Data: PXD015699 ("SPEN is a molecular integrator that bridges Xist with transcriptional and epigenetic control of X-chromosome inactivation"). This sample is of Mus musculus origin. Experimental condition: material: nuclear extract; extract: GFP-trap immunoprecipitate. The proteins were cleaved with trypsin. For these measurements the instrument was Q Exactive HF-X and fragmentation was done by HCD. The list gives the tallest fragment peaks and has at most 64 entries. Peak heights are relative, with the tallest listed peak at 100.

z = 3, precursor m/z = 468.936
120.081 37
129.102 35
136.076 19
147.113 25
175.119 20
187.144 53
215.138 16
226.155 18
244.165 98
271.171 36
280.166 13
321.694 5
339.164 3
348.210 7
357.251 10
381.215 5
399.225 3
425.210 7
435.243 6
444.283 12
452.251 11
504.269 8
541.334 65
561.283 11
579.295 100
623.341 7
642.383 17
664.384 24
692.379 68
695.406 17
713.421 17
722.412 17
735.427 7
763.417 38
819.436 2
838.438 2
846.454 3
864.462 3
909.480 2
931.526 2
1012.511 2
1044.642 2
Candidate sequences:
* K(me2)MFSGLATPSLPK - medium, 65%
Measured neutral mass: 1403.786 Da
Peak annotations:
mz,ion
147.11,y1+
244.17,y2+
357.25,y3+
444.28,y4+
541.33,y5+
271.17,y5++
642.38,y6+
321.69,y6++
713.42,y7+
435.24,b3+
579.30,b5+
692.38,b6+
763.42,b7+
864.46,b8+
129.10,y1-H2O+
226.16,y2-H2O+
695.41,y7-H2O+
348.21,y7-H2O++
136.08,b2-NH3++
504.27,b4-H2O+
561.28,b5-H2O+
846.45,b8-H2O+
664.38,a6+
735.43,a7+
399.23,internal-TPSL
120.08,imm. F